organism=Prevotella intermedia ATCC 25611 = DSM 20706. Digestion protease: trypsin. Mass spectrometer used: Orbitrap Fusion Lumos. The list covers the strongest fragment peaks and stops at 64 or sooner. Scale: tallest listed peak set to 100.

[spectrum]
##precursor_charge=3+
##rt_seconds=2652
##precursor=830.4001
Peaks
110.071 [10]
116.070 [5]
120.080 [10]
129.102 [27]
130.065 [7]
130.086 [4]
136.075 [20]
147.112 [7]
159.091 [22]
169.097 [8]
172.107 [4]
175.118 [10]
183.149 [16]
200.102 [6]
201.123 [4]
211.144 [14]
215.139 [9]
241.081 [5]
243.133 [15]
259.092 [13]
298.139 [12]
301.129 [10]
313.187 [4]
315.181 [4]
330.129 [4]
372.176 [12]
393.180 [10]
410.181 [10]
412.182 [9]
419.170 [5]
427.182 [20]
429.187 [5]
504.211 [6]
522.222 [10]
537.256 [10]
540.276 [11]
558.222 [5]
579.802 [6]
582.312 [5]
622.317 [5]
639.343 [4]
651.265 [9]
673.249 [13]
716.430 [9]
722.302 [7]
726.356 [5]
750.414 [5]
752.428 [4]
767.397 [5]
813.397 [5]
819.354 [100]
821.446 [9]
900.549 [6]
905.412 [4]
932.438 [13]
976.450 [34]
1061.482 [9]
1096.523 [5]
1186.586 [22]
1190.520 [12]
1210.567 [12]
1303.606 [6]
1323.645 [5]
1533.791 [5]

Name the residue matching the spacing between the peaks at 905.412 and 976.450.
Delta = 71.038; match: alanine (A) (residue mass 71.037).

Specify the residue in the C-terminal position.
Lysine [K].

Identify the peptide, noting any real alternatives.
YSWKPEGGAPIIEEIPAEEMDK
Match probability: 99%

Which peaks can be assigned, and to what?
147.112 = y1, 393.180 = y3, 522.222 = y4, 651.265 = y5, 722.302 = y6, 819.354 = y7, 410.181 = y7(2+), 932.438 = y8, 1061.482 = y9, 1190.520 = y10, 1303.606 = y11, 905.412 = b8, 976.450 = b9, 537.256 = b10(2+), 1186.586 = b11, 129.102 = y1-H2O, 130.086 = y1-NH3, 504.211 = y4-H2O, 419.170 = b3-H2O, 169.097 = internal-AP, 183.149 = internal-PI-CO, 211.144 = internal-PI, 215.139 = internal-IE-CO, 241.081 = internal-EE-H2O, 243.133 = internal-IE, 259.092 = internal-EE, 298.139 = internal-PAE, 315.181 = internal-WK, 330.129 = internal-AEE, 372.176 = internal-IEE, 412.182 = internal-PEGGA, 427.182 = internal-PAEE, 558.222 = internal-PAEEM, 582.312 = internal-PIIEE, 673.249 = internal-PAEEMD, 136.075 = immonium Y, 159.091 = immonium W

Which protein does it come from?
Elongation factor G (CLI71_10990, A0A0S3UIJ5), residues 183 to 204; number of other genes with the same peptide: 1.

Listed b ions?
b8, b9, b10 and b11.

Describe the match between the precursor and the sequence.
The deviation from the calculated m/z of 830.4017 is -1.9 ppm.

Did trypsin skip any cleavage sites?
No site was missed.